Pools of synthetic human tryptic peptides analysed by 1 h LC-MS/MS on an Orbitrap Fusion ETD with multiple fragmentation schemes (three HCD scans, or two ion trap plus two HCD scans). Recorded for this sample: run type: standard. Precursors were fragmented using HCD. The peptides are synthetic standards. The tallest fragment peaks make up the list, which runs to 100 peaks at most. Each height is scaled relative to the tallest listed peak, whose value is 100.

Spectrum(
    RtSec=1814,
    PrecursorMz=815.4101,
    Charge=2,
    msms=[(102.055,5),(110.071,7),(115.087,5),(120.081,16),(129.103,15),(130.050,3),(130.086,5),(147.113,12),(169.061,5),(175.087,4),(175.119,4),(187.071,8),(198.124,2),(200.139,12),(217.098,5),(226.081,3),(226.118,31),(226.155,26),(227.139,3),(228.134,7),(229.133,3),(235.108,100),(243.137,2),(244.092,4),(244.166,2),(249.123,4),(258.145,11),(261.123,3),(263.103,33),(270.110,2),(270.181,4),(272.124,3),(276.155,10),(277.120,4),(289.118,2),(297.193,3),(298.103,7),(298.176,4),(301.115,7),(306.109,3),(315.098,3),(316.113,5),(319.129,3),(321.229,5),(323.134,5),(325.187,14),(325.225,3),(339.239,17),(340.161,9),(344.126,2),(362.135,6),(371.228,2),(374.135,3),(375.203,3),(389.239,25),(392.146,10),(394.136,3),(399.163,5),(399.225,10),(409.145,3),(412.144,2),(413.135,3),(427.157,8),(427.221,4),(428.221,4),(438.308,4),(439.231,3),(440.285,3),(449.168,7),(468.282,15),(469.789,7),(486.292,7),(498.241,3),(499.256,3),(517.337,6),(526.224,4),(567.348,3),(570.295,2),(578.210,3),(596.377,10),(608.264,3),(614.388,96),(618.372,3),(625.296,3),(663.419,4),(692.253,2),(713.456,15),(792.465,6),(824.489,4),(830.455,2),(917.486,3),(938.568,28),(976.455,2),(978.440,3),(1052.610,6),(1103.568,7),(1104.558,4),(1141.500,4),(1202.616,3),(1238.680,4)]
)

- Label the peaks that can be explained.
  * 147.113 = y1 +K
* 276.155 = y2 +E
* 389.239 = y3 +L
* 517.337 = y4 +K
* 614.388 = y5 +P
* 713.456 = y6 +V
* 938.568 = y8 +PQ
* 469.789 = y8 2+
* 1052.610 = y9 +N
* 1238.680 = y11 +GE
* 263.103 = b2 +DF
* 392.146 = b3 +E
* 449.168 = b4 +G
* 578.210 = b5 +E
* 692.253 = b6 +N
* 129.103 = y1-H2O
* 130.086 = y1-NH3
* 258.145 = y2-H2O
* 371.228 = y3-H2O
* 596.377 = y5-H2O
* 824.489 = y7-NH3
* 374.135 = b3-H2O
* 235.108 = a2
* 169.061 = int(EG-H2O)
* 187.071 = int(EG)
* 198.124 = int(PQ-CO)
* 200.139 = int(QV-CO)
* 226.081 = int(EN-H2O)
* 226.118 = int(PQ)
* 226.155 = int(PK)
* 228.134 = int(QV)
* 244.092 = int(EN)
* 249.123 = int(FE-CO)
* 277.120 = int(FE)
* 298.103 = int(EGE-H2O)
* 301.115 = int(GEN)
* 316.113 = int(EGE)
* 325.187 = int(PQV)
* 325.225 = int(VPK)
* 339.239 = int(PKL)
* 340.161 = int(NPQ)
* 438.308 = int(VPKL)
* 439.231 = int(NPQV)
* 468.282 = int(PKLE)
* 663.419 = int(PQVPKL)
* 102.055 = imm. E
* 120.081 = imm. F

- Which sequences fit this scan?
  DFEGENPQVPKLEK
Confidence: 99%

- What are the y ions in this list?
  y1, y2, y3, y4, y5, y6, y8, y9 and y11.

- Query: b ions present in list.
  b2, b3, b4, b5 and b6.

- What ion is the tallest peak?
  Ion a2 is the peak at m/z 235.108: the first 2 residues (DF), charge 1+, minus CO.